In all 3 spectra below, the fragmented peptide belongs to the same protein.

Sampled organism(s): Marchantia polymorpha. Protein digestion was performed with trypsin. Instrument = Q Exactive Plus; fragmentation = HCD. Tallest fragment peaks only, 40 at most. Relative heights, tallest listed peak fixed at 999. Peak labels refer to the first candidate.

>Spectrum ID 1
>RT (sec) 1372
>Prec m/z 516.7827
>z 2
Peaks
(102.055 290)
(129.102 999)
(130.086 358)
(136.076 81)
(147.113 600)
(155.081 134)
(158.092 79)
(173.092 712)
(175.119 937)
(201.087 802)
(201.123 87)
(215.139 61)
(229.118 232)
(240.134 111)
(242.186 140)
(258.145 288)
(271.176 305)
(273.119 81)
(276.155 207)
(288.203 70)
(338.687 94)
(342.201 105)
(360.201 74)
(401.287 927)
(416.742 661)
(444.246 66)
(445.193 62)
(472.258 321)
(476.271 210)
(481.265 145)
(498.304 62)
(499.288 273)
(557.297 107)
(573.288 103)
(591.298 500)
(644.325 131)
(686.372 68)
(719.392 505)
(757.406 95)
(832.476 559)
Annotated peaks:
102.055 → immonium E
129.102 → y1-H2O
130.086 → y1-NH3
147.113 → y1
173.092 → a2
201.087 → b2
201.123 → SI internal
242.186 → LK internal
258.145 → y2-H2O
276.155 → y2
360.201 → y6²⁺
416.742 → y7²⁺
444.246 → LKDS internal
445.193 → DSIE internal
472.258 → y8-H2O²⁺
476.271 → y4
481.265 → y8²⁺
557.297 → b5
573.288 → y5-H2O
591.298 → y5
644.325 → b6
719.392 → y6
757.406 → b7
832.476 → y7
ID: AELKDSIEK
Est. probability: 99%
Could also be: none close

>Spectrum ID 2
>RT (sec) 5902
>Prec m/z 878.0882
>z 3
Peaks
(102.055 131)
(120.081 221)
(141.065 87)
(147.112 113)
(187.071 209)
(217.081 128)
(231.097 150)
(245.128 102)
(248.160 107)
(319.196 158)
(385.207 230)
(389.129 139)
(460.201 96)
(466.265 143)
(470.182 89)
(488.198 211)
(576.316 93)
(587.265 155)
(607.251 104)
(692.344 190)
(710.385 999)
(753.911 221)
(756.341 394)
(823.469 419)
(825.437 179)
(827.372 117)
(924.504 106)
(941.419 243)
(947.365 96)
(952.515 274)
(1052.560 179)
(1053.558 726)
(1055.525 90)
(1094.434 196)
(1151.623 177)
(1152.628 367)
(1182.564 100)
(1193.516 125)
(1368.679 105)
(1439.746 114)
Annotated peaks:
102.055 → immonium E
120.081 → immonium F
147.112 → y1
187.071 → b2
217.081 → ES internal
231.097 → TE internal
245.128 → PF internal
248.160 → y2
319.196 → y3
389.129 → b4
460.201 → a5
466.265 → y4
470.182 → b5-H2O
488.198 → b5
587.265 → b6
710.385 → y6
823.469 → y7
952.515 → y8
1053.558 → y9
1094.434 → b10
1152.628 → y10
1193.516 → b11
1439.746 → y13
ID: GESDVVEC[Carbamidomethyl]AFVASEVTELPFFATK
Est. probability: 99%
Could also be: none close
Probably co-isolated: VGLDPETIVQVIGQGAINAPM[Oxidation]FAM[Oxidation]K/3 at m/z 877.79, with b4 385.207, y6 756.341, b8 825.437, y7 827.372, b9 924.504, y8 941.419, b10 1052.560, b11 1151.623, y11 1182.564

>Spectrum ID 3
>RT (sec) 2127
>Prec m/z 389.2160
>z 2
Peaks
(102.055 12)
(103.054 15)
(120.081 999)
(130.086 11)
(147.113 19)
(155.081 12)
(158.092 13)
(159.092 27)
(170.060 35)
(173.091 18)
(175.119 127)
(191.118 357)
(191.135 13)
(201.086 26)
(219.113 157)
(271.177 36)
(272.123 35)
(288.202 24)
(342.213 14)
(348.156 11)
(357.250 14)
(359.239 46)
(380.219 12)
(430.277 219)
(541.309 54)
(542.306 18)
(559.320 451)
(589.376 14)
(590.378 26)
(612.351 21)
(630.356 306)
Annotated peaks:
102.055 → immonium E
120.081 → immonium F
158.092 → y1-NH3
173.091 → AE-CO internal
175.119 → y1
191.118 → a2
201.086 → AE internal
219.113 → b2
271.177 → y2-NH3
272.123 → AEA internal
288.202 → y2
342.213 → y3-NH3
348.156 → b3
359.239 → y3
430.277 → y4
541.309 → y5-H2O
559.320 → y5
612.351 → y6-H2O
630.356 → y6
ID: FAEAALR
Est. probability: 99%
Could also be: none close

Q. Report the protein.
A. Malate dehydrogenase (AXG93_3384s1160, A0A176WH29).

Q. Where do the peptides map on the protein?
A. FAEAALR (272-278), GESDVVECAFVASEVTELPFFATK (282-305), AELKDSIEK (335-343).

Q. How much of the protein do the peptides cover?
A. Of 353 residues, they cover 40 (11%).